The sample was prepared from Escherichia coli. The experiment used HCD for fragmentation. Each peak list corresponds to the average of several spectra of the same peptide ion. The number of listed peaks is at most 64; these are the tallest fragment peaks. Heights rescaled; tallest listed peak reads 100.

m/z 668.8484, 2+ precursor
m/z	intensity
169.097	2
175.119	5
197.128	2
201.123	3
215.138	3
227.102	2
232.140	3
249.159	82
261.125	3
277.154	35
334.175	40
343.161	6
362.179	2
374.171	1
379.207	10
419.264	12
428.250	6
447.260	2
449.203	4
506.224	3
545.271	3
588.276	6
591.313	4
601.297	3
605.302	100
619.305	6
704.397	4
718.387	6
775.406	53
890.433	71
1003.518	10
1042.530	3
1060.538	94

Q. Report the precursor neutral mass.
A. Computed: 1335.682 Da. Method: (m/z − 1.00728) × 2.

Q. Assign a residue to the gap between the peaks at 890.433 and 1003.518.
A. The residue matching the gap of 113.085 is leucine or isoleucine (L/I), residue mass 113.084.

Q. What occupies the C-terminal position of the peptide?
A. Residue: arginine (R).

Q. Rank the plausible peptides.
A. YLGIDGIPEFGR
ID confidence: confident, 99%

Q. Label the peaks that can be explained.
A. 175.119 y(1) | 232.140 y(2) | 379.207 y(3) | 605.302 y(5) | 718.387 y(6) | 775.406 y(7) | 890.433 y(8) | 1003.518 y(9) | 1060.538 y(10) | 277.154 b(2) | 334.175 b(3) | 447.260 b(4) | 619.305 b(6) | 362.179 y(3)-17 | 588.276 y(5)-17 | 1042.530 y(10)-18 | 601.297 b(6)-18 | 249.159 a(2) | 419.264 a(4) | 591.313 a(6) | 227.102 int. PE | 343.161 int. GIDG | 374.171 int. PEF

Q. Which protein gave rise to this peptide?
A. Aspartate aminotransferase (aspC, P00509), residues 65 to 76.

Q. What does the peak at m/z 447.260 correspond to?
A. The ion at m/z 447.260 is b(4), corresponding to the first 4 residues (YLGI), charge 1+.

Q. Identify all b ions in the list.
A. b2, b3, b4 and b6.

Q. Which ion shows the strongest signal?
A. The peak at m/z 605.302 is assigned to y(5), which represents the last 5 residues (PEFGR), charge 1+.